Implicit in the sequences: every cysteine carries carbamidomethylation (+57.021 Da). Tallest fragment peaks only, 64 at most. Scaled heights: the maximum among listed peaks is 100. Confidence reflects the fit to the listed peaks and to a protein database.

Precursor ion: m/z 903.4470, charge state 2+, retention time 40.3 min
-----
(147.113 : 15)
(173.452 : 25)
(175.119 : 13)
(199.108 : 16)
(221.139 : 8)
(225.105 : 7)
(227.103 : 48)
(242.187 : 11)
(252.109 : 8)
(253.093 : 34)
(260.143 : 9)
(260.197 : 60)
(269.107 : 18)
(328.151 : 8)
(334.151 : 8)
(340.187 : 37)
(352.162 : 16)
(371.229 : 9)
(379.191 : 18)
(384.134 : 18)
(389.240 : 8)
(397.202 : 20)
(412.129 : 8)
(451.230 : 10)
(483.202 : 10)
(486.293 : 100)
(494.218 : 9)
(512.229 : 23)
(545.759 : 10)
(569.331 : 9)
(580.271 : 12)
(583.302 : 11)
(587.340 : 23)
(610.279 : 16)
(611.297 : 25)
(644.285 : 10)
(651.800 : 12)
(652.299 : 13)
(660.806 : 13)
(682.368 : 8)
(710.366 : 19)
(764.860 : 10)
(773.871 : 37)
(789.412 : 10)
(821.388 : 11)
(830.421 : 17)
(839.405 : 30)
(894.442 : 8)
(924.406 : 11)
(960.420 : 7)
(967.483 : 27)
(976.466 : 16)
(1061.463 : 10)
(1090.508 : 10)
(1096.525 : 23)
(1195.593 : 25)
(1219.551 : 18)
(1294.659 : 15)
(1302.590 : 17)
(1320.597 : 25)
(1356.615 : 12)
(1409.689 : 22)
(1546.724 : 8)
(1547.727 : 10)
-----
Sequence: KMHDVVEHNETPELK
Probability correct: 99%
Bond coverage: 13 of 14 | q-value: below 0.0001 | Source protein: Large ribosomal subunit protein uL30 (rpmD, Q8RIH4) | Position in protein: 30-44 | Species: Fusobacterium nucleatum | Order not fixed by the main ion series: K1-M2
Ion assignments:
147.113 y1
260.197 y2
389.240 y3
486.293 y4
587.340 y5
830.421 y7
967.483 y8
1096.525 y9
1195.593 y10
1294.659 y11
1409.689 y12
773.871 y13++
260.143 b2
397.202 b3
512.229 b4
611.297 b5
710.366 b6
839.405 b7
976.466 b8
1090.508 b9
545.759 b9++
1219.551 b10
610.279 b10++
1320.597 b11
660.806 b11++
242.187 y2-H2O
371.229 y3-H2O
569.331 y5-H2O
379.191 b3-H2O
494.218 b4-H2O
1302.590 b11-H2O
651.800 b11-H2O++
583.302 a5
682.368 a6
894.442 parent-H2O++
199.108 internal-TP
227.103 internal-PE
252.109 internal-HN
253.093 internal-HD
269.107 internal-MH
328.151 internal-ETP
340.187 internal-PEL
352.162 internal-HDV
384.134 internal-MHD
451.230 internal-HDVV
483.202 internal-MHDV
652.299 b11-H2O++ M+1

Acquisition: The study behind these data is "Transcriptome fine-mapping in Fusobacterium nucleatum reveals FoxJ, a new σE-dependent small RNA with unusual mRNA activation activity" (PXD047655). Organism(s): Fusobacterium nucleatum subsp. nucleatum ATCC 23726. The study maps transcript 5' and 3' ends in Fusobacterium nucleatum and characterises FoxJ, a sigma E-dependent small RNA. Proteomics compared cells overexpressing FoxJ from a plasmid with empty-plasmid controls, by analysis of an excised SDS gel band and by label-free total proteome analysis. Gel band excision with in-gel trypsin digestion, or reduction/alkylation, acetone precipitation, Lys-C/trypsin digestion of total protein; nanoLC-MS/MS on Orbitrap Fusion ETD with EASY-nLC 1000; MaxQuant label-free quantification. Proteins were cut into peptides with trypsin. Acquisition details: instrument Orbitrap Fusion, fragmentation HCD.